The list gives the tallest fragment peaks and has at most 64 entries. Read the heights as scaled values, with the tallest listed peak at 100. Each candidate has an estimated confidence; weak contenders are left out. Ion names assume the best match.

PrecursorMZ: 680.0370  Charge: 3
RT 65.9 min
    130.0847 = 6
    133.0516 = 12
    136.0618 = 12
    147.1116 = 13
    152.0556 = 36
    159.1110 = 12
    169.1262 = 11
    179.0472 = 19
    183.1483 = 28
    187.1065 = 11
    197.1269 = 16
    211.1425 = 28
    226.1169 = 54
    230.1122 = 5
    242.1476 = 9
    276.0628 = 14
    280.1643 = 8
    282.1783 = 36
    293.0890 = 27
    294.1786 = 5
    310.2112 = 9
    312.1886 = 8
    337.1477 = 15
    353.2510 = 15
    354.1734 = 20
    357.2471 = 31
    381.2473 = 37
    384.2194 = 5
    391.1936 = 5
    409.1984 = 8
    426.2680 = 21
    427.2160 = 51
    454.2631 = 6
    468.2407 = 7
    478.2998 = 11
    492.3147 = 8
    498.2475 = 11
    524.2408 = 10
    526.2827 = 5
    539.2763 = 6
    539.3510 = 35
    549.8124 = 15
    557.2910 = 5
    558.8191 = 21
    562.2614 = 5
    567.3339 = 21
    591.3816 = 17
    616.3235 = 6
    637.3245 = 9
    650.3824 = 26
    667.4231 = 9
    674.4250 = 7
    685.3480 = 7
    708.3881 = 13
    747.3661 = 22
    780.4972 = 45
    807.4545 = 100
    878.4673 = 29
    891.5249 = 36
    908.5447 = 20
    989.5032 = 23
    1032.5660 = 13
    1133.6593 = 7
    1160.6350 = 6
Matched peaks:
y(1)-NH3	130.0847
y(1)	147.1116
int PL-CO	183.1483
b(2)	197.1269
int PL	211.1425
int PQ	226.1169
int QL	242.1476
int PLA	282.1783
int PIT-H2O	294.1786
b(3)	310.2112
int PIT	312.1886
a(4)	353.2510
int PQQ	354.1734
y(3)	357.2471
b(4)	381.2473
y(4)-H3PO4	426.2680
int PITD	427.2160
b(5)	478.2998
int PLAPI	492.3147
y(4)	524.2408
y(5)-H3PO4	539.3510
y(10)-H3PO4^2+	567.3339
b(6)	591.3816
y(10)^2+	616.3235
y(5)	637.3245
b(7)-H2O	674.4250
y(7)-H3PO4	780.4972
b(8)	807.4545
y(7)	878.4673
y(8)-H3PO4	908.5447
y(8)-NH3	989.5032
b(10)	1032.5660
y(10)-H3PO4	1133.6593
Match: VPLAPITDPQQLQLS(ph)PLK
Certainty: very strong
Modifications: phosphorylation on S15
Chemical formula: C90H153N22O29P
Precursor mass error: -1.0 ppm
Explained intensity: 65%
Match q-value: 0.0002
From protein: Ribonucleoside-diphosphate reductase subunit M2 (RRM2, P31350)
Measured neutral mass: 2037.089 Da
Residues the ladder does not order: V1-P2, T7-D8, P9-Q10, L12-Q13, P16-L17

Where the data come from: Species sampled: Homo sapiens. Digestion of the proteins employed trypsin. Note that the instrument was Q Exactive Plus.